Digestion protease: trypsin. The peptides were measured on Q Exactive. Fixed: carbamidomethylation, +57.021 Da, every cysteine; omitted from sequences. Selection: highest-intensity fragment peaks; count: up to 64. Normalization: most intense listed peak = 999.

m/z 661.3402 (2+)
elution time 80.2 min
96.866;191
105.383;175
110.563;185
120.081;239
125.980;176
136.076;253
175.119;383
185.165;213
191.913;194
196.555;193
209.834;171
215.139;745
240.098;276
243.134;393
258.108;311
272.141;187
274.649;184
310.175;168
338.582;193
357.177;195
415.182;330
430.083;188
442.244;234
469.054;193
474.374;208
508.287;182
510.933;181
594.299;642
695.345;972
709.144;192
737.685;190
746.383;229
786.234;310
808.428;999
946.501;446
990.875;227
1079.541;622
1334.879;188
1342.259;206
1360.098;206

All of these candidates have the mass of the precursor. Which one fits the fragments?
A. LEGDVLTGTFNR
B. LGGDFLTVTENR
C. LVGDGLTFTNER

Answer: A (LEGDVLTGTFNR). Matched b and y ion counts: 7 for A, 1 for B and 1 for C.

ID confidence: 0.99
Identified fragments:
* 120.081 = Imm-F
* 175.119 = y1
* 215.139 = a2
* 243.134 = b2
* 415.182 = b4
* 594.299 = y5
* 695.345 = y6
* 808.428 = y7
* 1079.541 = y10